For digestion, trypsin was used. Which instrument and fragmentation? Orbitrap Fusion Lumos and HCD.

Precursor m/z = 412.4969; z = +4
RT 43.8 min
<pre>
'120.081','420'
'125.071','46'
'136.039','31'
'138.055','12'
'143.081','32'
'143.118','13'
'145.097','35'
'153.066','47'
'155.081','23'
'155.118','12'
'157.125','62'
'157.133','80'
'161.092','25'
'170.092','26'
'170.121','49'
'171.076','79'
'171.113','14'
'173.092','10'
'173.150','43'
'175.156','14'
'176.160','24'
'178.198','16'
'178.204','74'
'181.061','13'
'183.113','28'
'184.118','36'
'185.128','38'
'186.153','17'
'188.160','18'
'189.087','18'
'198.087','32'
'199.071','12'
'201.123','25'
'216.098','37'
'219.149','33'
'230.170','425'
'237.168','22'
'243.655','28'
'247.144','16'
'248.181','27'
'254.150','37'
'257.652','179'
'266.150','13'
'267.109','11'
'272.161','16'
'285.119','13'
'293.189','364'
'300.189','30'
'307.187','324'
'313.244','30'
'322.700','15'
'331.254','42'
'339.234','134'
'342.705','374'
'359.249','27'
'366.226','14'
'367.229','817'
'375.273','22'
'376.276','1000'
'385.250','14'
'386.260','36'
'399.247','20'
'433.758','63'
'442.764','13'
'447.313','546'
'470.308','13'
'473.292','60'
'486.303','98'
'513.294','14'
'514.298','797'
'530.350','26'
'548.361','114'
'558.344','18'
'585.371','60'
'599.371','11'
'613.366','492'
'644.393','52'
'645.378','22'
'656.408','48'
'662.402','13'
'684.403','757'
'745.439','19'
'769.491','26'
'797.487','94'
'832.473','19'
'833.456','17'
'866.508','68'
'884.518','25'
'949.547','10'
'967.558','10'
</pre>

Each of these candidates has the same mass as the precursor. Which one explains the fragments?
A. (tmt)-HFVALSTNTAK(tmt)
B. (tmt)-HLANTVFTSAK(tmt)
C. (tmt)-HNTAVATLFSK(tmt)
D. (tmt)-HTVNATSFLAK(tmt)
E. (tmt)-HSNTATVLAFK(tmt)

Option A, (tmt)-HFVALSTNTAK(tmt). The b and y ion matches total 16 for A, 4 for B, 3 for C, 4 for D and 3 for E.

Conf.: firm, 99%
Marked peaks: imm(F) = 120.081, internal VA-CO = 143.118, internal TA-CO = 145.097, internal TA-H2O = 155.081, internal AL-CO = 157.133, internal ST-CO = 161.092, internal ST-H2O = 171.076, internal VA = 171.113, internal TA = 173.092, internal LS-H2O = 183.113, b1++ = 184.118, internal AL = 185.128, internal ST = 189.087, internal TN-H2O = 198.087, internal LS = 201.123, internal TN = 216.098, internal FV-CO = 219.149, whole tag = 230.170, internal FV = 247.144, internal ALS-H2O = 254.150, b2++ = 257.652, internal ALS = 272.161, b3++ = 307.187, y4-H2O++ = 322.700, a1+ = 339.234, b4++ = 342.705, y1-NH3+ = 359.249, b1+ = 367.229, y1+ = 376.276, b5++ = 399.247, b6-H2O++ = 433.758, b6++ = 442.764, y2+ = 447.313, a2+ = 486.303, b2+ = 514.298, y3-H2O+ = 530.350, y3+ = 548.361, a3+ = 585.371, b3+ = 613.366, y4-H2O+ = 644.393, y4-NH3+ = 645.378, a4+ = 656.408, y4+ = 662.402, b4+ = 684.403, y5-H2O+ = 745.439, a5+ = 769.491, b5+ = 797.487, y6-H2O+ = 832.473, y6-NH3+ = 833.456, b6-H2O+ = 866.508, b6+ = 884.518, b7-H2O+ = 967.558